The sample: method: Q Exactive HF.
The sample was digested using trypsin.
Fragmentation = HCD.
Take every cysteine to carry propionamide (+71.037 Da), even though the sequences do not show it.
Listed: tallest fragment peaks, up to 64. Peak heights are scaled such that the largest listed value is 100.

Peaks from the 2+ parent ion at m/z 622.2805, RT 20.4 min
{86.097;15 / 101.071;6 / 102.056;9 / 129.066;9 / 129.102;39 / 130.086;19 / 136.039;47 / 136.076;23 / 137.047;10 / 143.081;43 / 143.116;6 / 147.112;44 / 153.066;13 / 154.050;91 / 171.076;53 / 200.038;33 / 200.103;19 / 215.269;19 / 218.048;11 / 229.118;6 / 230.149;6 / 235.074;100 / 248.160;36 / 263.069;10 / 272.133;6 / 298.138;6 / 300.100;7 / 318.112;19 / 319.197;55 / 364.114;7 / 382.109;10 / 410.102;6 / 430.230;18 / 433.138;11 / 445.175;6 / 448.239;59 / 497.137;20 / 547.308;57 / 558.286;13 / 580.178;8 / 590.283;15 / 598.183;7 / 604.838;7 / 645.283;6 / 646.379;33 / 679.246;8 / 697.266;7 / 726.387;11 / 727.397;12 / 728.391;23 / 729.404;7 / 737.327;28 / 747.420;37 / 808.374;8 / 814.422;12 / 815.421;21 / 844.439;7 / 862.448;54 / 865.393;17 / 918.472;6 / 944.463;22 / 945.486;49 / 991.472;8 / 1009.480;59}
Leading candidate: SM[Oxidation]M[Oxidation]DTVVEATK
Probability: 0.99
Formula: C49H86N12O21S2 | Theoretical neutral mass: 1242.5472 Da | Share of listed intensity explained: 61% | Backbone bonds with an ion: 9 of 10 | Precursor neutral mass: 1242.546 Da | Residues whose order the peaks leave open: S1-M2
Peaks accounted for: imm E (102.056); y1-H2O (129.102); y1-NH3 (130.086); y1 (147.112); b2-CH4SO (171.076); internal VE (229.118); y2-H2O (230.149); b2 (235.074); y2 (248.160); internal M[Oxidation]D (263.069); b3-CH4SO (318.112); y3 (319.197); internal M[Oxidation]DT (364.114); b3 (382.109); internal M[Oxidation]M[Oxidation]D (410.102); y4-H2O (430.230); b4-CH4SO (433.138); y4 (448.239); b4 (497.137); y5 (547.308); b5-H2O (580.178); prec-CH4SO(2+) (590.283); b5 (598.183); y6 (646.379); b6-H2O (679.246); y7-H2O (729.404); y7 (747.420); y8-H2O (844.439); y8 (862.448); y9-CH4SO (945.486); y9-H2O (991.472); y9 (1009.480)